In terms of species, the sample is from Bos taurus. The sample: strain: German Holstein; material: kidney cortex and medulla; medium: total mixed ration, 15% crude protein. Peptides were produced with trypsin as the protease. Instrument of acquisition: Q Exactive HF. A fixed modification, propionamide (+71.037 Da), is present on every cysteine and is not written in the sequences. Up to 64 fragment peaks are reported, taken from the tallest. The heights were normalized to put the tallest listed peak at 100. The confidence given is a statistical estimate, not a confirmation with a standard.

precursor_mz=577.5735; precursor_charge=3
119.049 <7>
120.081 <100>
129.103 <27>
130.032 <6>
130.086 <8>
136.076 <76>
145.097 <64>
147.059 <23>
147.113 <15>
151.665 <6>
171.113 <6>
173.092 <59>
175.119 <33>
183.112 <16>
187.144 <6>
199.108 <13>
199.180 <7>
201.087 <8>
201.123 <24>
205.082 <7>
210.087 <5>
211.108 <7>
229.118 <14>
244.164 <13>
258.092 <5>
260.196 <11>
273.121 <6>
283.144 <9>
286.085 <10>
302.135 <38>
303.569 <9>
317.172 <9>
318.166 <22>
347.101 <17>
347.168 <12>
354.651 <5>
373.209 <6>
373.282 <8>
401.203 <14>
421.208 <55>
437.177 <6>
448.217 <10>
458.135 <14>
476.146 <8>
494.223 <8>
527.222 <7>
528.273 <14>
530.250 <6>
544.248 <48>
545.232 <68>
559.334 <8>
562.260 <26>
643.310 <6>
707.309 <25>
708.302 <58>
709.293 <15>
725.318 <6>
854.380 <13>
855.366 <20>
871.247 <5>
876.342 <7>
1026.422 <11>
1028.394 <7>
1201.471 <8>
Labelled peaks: nothing assigned
Plausible peptides: unidentified